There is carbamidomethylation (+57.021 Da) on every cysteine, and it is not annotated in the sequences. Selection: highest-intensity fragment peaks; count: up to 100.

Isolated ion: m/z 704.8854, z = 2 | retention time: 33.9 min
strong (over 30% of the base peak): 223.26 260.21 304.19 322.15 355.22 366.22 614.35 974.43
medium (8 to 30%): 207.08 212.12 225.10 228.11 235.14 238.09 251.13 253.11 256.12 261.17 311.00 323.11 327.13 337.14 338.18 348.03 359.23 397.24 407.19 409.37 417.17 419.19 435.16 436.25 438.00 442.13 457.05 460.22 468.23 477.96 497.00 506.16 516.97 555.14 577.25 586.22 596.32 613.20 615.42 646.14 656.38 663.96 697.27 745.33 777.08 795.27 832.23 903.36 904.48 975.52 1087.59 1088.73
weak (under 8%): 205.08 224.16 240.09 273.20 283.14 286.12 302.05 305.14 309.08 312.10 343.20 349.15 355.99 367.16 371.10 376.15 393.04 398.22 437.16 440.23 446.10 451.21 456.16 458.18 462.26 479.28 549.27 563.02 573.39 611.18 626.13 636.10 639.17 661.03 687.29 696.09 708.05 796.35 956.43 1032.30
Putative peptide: PSHIAASMPGTVIK
Posterior probability: 99%
Alternative assignments: -
Chemical formula: C62H105N17O18S | Theoretical neutral mass: 1407.7544 Da | Bond coverage: 10 of 13 | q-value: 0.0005 | From protein: Pyruvate carboxylase (pyc, Q9KWU4) | Location: 1077-1090 | Order taken from the database: S2-H3, P9-G10, I13-K14
Ions assigned: y2 260.21 | b3-H2O 304.19 | b3 322.15 | y3 359.23 | a4 407.19 | b4-H2O 417.17 | b4 435.16 | b4 M+1 436.25 | y4 460.22 | b5 506.16 | a6 549.27 | b6 577.25 | y6-H2O 596.32 | y6 614.35 | y6 M+1 615.42 | y13^2 656.38 | y7 745.33 | b8 795.27 | b8 M+1 796.35 | y8 832.23 | y9 903.36 | y9 M+1 904.48 | y10-H2O 956.43 | y10 974.43 | y10 M+1 975.52 | b11-H2O 1032.30 | y11 1087.59 | y11 M+1 1088.73

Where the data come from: Material from Bacillus subtilis subsp. subtilis NCIB 3610 = ATCC 6051 = DSM 10 was analysed. Sample conditions: strain: NCIB 3610; material: pellicle biofilm cells; time: 32 h. The proteins underwent trypsin digestion. Precursor fragmentation: HCD. Fragment masses are of low resolution, good to about 0.5 m/z.